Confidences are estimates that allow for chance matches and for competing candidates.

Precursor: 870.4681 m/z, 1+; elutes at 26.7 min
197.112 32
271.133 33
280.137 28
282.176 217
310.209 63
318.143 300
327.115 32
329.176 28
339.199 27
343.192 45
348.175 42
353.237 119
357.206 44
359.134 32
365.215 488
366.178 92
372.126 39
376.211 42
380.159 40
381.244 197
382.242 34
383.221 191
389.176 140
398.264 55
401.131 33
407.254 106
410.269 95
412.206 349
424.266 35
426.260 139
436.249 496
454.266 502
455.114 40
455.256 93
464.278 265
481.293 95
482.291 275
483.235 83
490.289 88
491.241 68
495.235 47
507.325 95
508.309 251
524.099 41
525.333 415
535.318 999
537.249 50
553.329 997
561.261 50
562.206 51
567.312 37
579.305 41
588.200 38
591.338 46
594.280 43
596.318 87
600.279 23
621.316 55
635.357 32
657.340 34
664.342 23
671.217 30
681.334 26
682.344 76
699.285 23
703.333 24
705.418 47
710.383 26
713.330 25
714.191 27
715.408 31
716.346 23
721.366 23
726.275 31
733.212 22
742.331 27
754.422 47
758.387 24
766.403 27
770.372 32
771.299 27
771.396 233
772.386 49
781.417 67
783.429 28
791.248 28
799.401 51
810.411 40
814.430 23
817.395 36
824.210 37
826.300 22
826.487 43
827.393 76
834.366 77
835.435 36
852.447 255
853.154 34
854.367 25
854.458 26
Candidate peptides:
* VPLATAPMA	99%
Mods: none; Error: -8.3 ppm; Share of listed intensity explained: 51%; Bonds covered: 6 of 8; Neutral mass: 869.461 Da; Residues the ladder does not order: P2-L3, P7-M8
Fragment annotation: b6-H2O+ (535.318) | b6+ (553.329) | int. PLATA (454.266) | a6+ (525.333) | y3+ (318.143) | b5+ (482.291) | b5-H2O+ (464.278) | p-H2O+ (852.447) | y8+ (771.396) | int. PLA (282.176) | b4+ (381.244) | int. PLAT (383.221) | y4+ (389.176) | b8+ (781.417) | b3+ (310.209) | y6+ (561.261) | int. LATA (357.206) | b4+ isotope (382.242)

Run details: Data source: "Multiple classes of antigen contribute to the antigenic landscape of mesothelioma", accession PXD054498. The biological source of the sample is Homo sapiens. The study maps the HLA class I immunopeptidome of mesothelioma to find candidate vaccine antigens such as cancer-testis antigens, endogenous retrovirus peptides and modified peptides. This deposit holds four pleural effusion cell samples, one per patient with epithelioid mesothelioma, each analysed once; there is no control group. Sample details: material: pleural effusion cells; clinical group: epithelioid malignant pleural mesothelioma; extract: HLA class I peptides (W6/32 immunoprecipitation). Protease: none. The mass spectrometer used for acquisition was Bruker Daltonics timsTOF series.